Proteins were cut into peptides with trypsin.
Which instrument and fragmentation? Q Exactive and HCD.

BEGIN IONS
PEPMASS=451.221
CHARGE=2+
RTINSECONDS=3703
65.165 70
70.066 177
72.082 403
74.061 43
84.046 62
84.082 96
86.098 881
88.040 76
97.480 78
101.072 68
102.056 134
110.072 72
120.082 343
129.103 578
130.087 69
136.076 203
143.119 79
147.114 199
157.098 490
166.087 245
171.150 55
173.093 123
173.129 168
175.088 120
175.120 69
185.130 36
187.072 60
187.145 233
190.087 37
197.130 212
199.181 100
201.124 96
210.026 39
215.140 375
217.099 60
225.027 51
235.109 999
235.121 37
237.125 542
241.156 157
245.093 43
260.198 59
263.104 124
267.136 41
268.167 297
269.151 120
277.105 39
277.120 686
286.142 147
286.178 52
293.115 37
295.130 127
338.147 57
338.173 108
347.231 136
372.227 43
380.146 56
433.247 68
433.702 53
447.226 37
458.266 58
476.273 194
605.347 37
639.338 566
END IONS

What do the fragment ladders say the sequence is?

With a charge of 2+, the precursor at m/z 451.221 amounts to 900.427 Da as a neutral molecule.

y series, C-terminal end first, starting from the mass of water plus a proton (19.018):
y1 147.114: +128.096 = K
y2 260.198: +113.084 = L/I
y3 347.231: +87.033 = S
y4 476.273: +129.042 = E
y5 639.338: +163.065 = Y
Spacing between the final y ion and MH+: 262.10 = a gap, perhaps D + F, or M + M

Together the steps give <262.10>YESLK, with each open stretch written as its mass. L = Leu or Ile.

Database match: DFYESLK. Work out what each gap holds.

262.10 = DF (calculated 262.095)
Calculated mass 900.423 Da; observed 900.427 Da.

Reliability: high
Ion assignments:
84.046,imm(E-H2O)
84.082,imm(K-NH3)
86.098,imm(L/I)
88.040,a1
102.056,imm(E)
120.082,imm(F)
129.103,y1-H2O
130.087,y1-NH3
136.076,imm(Y)
147.114,y1
235.109,a2
245.093,b2-H2O
260.198,y2
263.104,b2
347.231,y3
380.146,internal YES
458.266,y4-H2O
476.273,y4
639.338,y5